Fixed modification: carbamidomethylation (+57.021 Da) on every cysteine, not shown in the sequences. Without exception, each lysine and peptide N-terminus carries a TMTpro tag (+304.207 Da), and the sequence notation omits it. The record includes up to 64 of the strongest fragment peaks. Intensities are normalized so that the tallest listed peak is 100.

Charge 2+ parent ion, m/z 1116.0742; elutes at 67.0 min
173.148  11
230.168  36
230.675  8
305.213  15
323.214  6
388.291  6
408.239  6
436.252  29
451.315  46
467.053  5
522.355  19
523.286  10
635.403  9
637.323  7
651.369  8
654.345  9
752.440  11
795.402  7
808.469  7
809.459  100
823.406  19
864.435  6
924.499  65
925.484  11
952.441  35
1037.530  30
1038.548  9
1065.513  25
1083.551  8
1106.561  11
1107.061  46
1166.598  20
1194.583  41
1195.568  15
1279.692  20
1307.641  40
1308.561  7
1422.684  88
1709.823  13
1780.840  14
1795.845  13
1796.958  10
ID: MSGGWELELN[Deamidated]GTEAK
P(correct): 0.99
Chemical formula: C85[13C]14H157N19[15N]4O32S
Calculated monoisotopic mass: 2230.1437 Da
Explained intensity: 77%
Cleavages seen: 12 of 14
From protein: Complement component 1 Q subcomponent-binding protein, mitochondrial (C1QBP, Q07021)
Residues: 105-119
Labelled peaks:
| m/z | ion |
|---|---|
| 451.315 | y1 |
| 522.355 | y2 |
| 752.440 | y4 |
| 809.459 | y5 |
| 924.499 | y6 |
| 1166.598 | y8 |
| 1279.692 | y9 |
| 436.252 | b1 |
| 523.286 | b2 |
| 637.323 | b4 |
| 823.406 | b5 |
| 952.441 | b6 |
| 1065.513 | b7 |
| 1194.583 | b8 |
| 1307.641 | b9 |
| 1422.684 | b10 |
| 1709.823 | b13 |
| 1780.840 | b14 |
| 1037.530 | a7 |
| 1107.061 | prec-H2O++ |
| 305.213 | cleaved tag |

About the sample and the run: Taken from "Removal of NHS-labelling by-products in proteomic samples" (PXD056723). The study's record names Homo sapiens and Bos taurus. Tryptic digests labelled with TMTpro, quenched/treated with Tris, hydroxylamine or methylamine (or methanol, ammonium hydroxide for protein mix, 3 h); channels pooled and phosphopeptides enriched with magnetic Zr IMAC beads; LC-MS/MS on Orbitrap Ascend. The digesting enzyme was trypsin. Instrument: Orbitrap Ascend (fragmentation by HCD).